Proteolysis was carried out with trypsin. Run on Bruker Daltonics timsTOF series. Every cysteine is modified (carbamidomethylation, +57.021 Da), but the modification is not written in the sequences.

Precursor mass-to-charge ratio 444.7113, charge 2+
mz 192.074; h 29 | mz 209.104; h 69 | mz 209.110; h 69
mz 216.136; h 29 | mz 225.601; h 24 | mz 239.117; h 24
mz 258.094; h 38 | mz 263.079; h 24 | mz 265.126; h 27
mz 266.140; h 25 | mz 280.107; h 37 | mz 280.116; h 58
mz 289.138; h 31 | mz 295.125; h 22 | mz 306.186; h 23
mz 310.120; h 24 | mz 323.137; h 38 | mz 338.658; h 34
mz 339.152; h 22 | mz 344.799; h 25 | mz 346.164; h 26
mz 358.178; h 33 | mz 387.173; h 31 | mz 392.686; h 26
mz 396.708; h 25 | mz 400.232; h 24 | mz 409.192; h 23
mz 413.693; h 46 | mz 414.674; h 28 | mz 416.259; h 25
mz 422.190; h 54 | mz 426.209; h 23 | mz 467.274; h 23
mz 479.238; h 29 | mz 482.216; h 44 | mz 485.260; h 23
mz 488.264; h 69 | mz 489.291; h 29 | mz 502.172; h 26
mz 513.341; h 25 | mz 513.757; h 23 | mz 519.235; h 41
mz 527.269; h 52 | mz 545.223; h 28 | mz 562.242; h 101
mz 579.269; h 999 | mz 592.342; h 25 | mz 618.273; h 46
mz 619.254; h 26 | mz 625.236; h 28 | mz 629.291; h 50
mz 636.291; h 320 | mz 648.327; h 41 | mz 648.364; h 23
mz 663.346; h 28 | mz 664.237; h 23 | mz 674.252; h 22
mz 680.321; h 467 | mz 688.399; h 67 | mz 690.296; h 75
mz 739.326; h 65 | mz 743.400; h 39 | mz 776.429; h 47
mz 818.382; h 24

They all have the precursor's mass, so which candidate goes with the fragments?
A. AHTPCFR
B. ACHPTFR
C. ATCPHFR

A, AHTPCFR.

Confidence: probable, 95%
Peak identities: b2 209.104, y6(2+) 409.192, y3 482.216, y4-NH3 562.242, y4 579.269, y5 680.321